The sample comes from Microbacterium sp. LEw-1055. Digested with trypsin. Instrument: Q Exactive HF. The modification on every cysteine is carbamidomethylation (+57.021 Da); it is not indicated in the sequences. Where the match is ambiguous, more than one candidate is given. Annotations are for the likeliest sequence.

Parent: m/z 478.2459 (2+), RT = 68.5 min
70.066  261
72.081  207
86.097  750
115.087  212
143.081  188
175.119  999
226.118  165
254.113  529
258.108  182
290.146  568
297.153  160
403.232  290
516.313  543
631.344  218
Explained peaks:
- 175.119: y_1 +R
- 290.146: y_2 +D
- 403.232: y_3 +I
- 516.313: y_4 +L
- 631.344: y_5 +D
- 254.113: b_3 +[-17.0265]-QAA
- 226.118: a_3
- 115.087: internal-AA-CO
- 143.081: internal-AA
- 258.108: internal-AAD
- 86.097: imm(L/I)
Candidates:
#1 [-17.0265]-QAAADLIDR - 99%
Modified residues: cyclisation to pyroglutamate on the N-terminus | Elemental formula: C40H66N12O15 | Theoretical neutral mass: 954.4771 Da | Error: +0.2 ppm | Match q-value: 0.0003 | Order not shown by the fragments: Q1-A3